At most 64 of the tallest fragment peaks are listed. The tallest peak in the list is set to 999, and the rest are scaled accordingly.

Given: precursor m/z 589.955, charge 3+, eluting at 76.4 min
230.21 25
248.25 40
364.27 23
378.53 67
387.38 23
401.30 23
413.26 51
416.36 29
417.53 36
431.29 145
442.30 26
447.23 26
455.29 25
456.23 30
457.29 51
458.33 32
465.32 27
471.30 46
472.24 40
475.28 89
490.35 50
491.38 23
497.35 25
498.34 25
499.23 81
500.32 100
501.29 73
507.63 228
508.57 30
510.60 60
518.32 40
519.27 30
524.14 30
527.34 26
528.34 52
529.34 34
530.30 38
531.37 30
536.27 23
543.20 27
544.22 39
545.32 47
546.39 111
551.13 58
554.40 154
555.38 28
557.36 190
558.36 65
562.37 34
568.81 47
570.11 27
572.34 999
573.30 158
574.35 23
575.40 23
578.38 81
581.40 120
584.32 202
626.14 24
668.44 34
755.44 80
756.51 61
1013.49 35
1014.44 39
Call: [TMT6plex]-AQAPASPYNDYEGR (prob. 0.90)
Mods: a TMT 6/10/11-plex tag on the N-terminus
Calculated mass: 1766.8427 Da
Matched intensity: 18%
Bond coverage: 4 of 13
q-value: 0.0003
Order not fixed by the main ion series: A1-A3, P4-A5, P7-D10, Y11-R14
Fragment ions:
m/z 401.30: a2
m/z 499.23: b8-18^2
m/z 500.32: b3
m/z 507.63: y8^2
m/z 524.14: y4
m/z 584.32: prec-18^3
m/z 668.44: b5
m/z 755.44: b6
m/z 1013.49: y8

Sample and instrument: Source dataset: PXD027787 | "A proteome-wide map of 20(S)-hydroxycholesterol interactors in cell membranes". The biological material was derived from Mus musculus. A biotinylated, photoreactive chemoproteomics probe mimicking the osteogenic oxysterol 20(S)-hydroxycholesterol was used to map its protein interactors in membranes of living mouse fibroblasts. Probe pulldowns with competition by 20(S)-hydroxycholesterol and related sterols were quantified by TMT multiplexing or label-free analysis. Recorded for this sample: strain: NIH3T3; material: cell lysate; extract: biotinylated 20(S)-hydroxycholesterol probe pulldown; method: TMT6plex labelling, real-time search. Protein digestion was performed with trypsin. Ions fragmented via CID. MS2 resolution: low (0.5 m/z tolerance).